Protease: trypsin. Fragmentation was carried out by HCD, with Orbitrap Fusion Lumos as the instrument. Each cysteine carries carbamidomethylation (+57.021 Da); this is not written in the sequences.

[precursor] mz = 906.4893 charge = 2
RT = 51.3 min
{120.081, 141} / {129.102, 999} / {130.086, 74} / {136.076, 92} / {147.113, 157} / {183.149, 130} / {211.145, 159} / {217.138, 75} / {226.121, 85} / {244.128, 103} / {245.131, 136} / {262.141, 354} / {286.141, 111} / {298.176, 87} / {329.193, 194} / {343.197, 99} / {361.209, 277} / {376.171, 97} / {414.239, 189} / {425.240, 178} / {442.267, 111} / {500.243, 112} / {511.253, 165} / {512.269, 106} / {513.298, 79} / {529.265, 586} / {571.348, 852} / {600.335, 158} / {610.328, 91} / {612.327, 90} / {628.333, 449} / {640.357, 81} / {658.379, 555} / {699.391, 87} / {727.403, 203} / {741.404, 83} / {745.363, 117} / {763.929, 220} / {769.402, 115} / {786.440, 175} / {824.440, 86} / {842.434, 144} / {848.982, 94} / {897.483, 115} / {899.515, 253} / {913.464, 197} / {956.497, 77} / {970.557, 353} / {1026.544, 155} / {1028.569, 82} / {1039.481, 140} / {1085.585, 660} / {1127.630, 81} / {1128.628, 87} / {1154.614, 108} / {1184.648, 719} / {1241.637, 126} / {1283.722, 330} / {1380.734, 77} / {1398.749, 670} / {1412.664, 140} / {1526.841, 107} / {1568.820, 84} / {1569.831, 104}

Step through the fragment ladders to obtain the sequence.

The 2+ precursor at m/z 906.4893 corresponds to a neutral mass of 1810.964 Da.

y series | from C-terminus | start H2O + H+ (19.018):
y1 147.113: +128.095 = K
y2 262.141: +115.028 = D
y3 361.209: +99.068 = V
y5 571.348: +210.139 = perhaps L/I + P (order unknown)
y6 658.379: +87.031 = S
y7 786.440: +128.061 = Q
y8 899.515: +113.075 = L/I
y9 970.557: +71.042 = A
y10 1085.585: +115.028 = D
y11 1184.648: +99.063 = V
y12 1283.722: +99.074 = V
y13 1398.749: +115.027 = D
y14 1526.841: +128.092 = K
Last y ion to whole peptide (MH+): 285.13 = perhaps E + R, or V + W (order unknown)

b-ion series, N-terminus onward, starting at 1.007 (a proton):
b? 286.141: +285.134 = perhaps E + R, or V + W (order unknown)
b? 414.239: +128.098 = K
b? 529.265: +115.026 = D
b? 628.333: +99.068 = V
b? 727.403: +99.070 = V
b? 842.434: +115.031 = D
b? 913.464: +71.030 = A
b? 1026.544: +113.080 = L/I
b? 1154.614: +128.070 = Q
b? 1241.637: +87.023 = S

What the steps support is (285.134 Da)KDVVDALQS(210.139 Da)VDK; they leave the rest open. Leu and Ile weigh the same, so both are written L.

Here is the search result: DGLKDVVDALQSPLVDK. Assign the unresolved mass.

285.134 = DGL (calculated 285.132)
210.139 = PL (calculated 210.137)
Total: 1810.968 Da calculated, 1810.964 Da from the precursor.

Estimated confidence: 99%
Peak labels: 129.102: y1-H2O, 130.086: y1-NH3, 147.113: y1, 183.149: PL-CO internal, 211.145: PL internal, 244.128: y2-H2O, 262.141: y2, 286.141: b3, 298.176: SPL internal, 343.197: y3-H2O, 361.209: y3, 414.239: b4, 425.240: PLVD internal, 442.267: KDVV internal, 511.253: b5-H2O, 529.265: b5, 571.348: y5, 600.335: a6, 610.328: b6-H2O, 612.327: b12-H2O 2+, 628.333: b6, 658.379: y6, 727.403: b7, 763.929: y14 2+, 769.402: y7-NH3, 786.440: y7, 824.440: b16-H2O 2+, 842.434: b8, 848.982: y16 2+, 897.483: precursor-H2O 2+, 899.515: y8, 913.464: b9, 970.557: y9, 1026.544: b10, 1085.585: y10, 1154.614: b11, 1184.648: y11, 1241.637: b12, 1283.722: y12, 1380.734: y13-H2O, 1398.749: y13, 1526.841: y14